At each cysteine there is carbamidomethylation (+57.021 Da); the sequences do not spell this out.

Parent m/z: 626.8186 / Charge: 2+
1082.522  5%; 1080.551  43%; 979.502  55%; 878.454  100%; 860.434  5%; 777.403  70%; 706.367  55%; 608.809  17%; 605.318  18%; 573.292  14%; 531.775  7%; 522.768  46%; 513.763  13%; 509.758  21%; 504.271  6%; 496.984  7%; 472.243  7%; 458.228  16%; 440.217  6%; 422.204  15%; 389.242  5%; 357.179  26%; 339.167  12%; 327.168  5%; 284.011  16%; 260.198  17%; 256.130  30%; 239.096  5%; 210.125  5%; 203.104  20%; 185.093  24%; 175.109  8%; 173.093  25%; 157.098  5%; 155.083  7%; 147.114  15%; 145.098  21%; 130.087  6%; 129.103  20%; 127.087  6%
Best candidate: ATTTTATTDELK [99%]
Modified residues: none
Formula: C51H89N13O23
Cleavages seen: 10 of 11
From protein: Hypoxia-inducible factor 1-alpha (HIF1A, Q16665)
Protein's organism: Homo sapiens
Stretches of unproven order: A1-T2
Matched peaks: 129.10 is y1-H2O+, 130.09 is y1-NH3+, 145.10 is a2+, 147.11 is y1+, 155.08 is b2-H2O+, 173.09 is b2+, 175.11 is internal-TT-CO, 185.09 is internal-TT-H2O, 203.10 is internal-TT, 256.13 is b3-H2O+, 260.20 is y2+, 357.18 is b4-H2O+, 389.24 is y3+, 458.23 is b5-H2O+, 504.27 is y4+, 531.78 is y10-H2O++, 605.32 is y5+, 706.37 is y6+, 777.40 is y7+, 860.43 is y8-H2O+, 878.45 is y8+, 979.50 is y9+, 1080.55 is y10+

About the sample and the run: Origin (species): Homo sapiens. Fragmentation was carried out by HCD.